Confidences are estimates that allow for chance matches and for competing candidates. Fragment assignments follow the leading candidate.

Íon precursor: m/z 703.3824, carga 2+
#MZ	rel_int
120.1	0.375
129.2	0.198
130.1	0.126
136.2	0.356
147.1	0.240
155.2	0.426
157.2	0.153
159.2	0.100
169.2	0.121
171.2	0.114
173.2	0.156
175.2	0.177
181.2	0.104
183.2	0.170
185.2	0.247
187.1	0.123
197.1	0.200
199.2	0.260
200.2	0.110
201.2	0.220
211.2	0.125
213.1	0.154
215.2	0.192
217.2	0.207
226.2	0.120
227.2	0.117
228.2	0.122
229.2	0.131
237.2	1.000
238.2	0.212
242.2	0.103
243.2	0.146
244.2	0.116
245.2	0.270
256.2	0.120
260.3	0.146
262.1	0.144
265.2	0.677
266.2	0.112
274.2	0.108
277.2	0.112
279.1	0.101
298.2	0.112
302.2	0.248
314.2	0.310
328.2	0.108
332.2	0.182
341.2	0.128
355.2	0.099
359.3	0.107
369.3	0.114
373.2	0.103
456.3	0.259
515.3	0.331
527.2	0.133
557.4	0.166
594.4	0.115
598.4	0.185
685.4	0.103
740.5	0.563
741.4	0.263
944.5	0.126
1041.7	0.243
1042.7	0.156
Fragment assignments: 147.1 y1, 260.3 y2, 359.3 y3, 456.3 y4, 557.4 y5, 245.2 b2, 332.2 b3, 129.2 y1-H2O, 242.2 y2-H2O, 243.2 y2-NH3, 341.2 y3-H2O, 944.5 y8-NH3, 314.2 b3-H2O, 217.2 a2, 136.2 imm(Y)
Candidate: DESIQYITPVIK [99%]
Mods: none | Calculated mass: 1404.7500 Da | Explained intensity: 23% | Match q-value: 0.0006 | Measured neutral mass: 1404.750 Da | Order not shown by the fragments: D1-E2, I4-I7

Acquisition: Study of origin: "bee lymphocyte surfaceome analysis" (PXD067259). The sample was sourced from Apis mellifera. Recorded for this sample: material: hemocytes; extract: cell-surface tryptic shaving peptides. Enzyme used for proteolysis: trypsin. Measured on Orbitrap Exploris 240 (HCD). Fragment m/z values are accurate only to about 0.5.